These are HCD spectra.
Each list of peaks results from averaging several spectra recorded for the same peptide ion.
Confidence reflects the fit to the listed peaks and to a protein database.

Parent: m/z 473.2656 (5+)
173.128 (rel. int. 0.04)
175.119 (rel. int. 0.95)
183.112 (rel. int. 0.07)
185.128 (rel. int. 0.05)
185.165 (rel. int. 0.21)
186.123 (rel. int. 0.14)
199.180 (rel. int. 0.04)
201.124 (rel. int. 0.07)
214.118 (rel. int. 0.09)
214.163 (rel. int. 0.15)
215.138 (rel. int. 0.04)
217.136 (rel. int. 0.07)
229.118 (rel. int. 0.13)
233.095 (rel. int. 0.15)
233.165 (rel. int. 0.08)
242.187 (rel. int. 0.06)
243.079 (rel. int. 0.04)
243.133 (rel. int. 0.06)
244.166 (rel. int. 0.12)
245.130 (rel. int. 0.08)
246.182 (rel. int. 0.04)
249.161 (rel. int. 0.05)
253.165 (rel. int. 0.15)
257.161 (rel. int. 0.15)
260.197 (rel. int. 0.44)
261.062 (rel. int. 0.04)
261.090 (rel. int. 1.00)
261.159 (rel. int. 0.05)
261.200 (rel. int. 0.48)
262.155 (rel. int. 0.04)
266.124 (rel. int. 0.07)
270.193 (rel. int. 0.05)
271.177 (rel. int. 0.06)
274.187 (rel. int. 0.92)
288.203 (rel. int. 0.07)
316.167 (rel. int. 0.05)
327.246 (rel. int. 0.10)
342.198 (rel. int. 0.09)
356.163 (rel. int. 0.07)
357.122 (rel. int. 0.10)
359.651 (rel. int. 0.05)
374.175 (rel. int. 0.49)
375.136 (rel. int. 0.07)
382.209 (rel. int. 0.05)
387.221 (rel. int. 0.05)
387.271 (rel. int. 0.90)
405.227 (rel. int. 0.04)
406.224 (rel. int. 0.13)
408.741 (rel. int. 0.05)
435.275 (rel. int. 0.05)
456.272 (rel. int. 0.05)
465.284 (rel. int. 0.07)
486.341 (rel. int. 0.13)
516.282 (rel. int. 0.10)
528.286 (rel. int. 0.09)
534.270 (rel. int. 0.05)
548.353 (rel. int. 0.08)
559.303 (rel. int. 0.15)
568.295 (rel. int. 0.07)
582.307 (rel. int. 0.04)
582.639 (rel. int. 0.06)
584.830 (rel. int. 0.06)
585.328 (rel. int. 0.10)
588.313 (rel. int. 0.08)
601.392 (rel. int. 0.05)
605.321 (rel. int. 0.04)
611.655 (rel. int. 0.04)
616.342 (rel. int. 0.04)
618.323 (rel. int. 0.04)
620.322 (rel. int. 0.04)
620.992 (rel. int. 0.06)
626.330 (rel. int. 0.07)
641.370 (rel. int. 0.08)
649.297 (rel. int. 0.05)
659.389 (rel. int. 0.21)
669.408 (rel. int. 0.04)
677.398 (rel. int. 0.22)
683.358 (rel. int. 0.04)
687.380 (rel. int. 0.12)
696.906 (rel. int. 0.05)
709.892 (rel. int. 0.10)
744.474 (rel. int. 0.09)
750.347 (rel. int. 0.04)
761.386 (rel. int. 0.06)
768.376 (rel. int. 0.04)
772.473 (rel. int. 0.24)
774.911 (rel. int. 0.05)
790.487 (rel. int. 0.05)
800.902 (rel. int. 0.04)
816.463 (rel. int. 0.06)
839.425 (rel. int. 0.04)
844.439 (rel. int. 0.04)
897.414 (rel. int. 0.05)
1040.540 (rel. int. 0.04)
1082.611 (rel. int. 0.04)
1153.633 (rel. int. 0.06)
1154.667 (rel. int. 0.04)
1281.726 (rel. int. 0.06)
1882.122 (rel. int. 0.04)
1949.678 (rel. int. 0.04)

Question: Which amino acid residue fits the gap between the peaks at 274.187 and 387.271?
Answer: The peaks are 113.084 apart, matching leucine or isoleucine (L/I) with residue mass 113.084.

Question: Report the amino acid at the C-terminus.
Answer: Arginine, written R.

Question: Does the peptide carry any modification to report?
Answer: Modifications to report: none.

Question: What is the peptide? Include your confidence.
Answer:
1. KAAESRPAPFLIHQESNVIVR (99%)

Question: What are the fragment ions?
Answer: y1 at 175.119, b2-NH3 at 183.112, b3-H2O at 253.165, y2-NH3 at 257.161, b3 at 271.177, y2 at 274.187, int APF at 316.167, b4-H2O at 382.209, y3 at 387.271, b8 2+ at 406.224, y4 at 486.341, b14 3+ at 516.282, b10 2+ at 528.286, b15 3+ at 559.303, b11 2+ at 584.830, b16 3+ at 588.313, b17 3+ at 626.330, b12 2+ at 641.370, y6-H2O at 669.408, b13 2+ at 709.892, y7 at 816.463, b12 at 1281.726

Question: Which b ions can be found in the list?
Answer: b3, b8, b10, b11, b12, b13, b14, b15, b16 and b17.

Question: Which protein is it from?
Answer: Ribonuclease E (rne, P21513), residues 196 to 216.

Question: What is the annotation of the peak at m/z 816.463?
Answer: Ion y7 is the peak at m/z 816.463: the last 7 residues (ESNVIVR), charge 1+.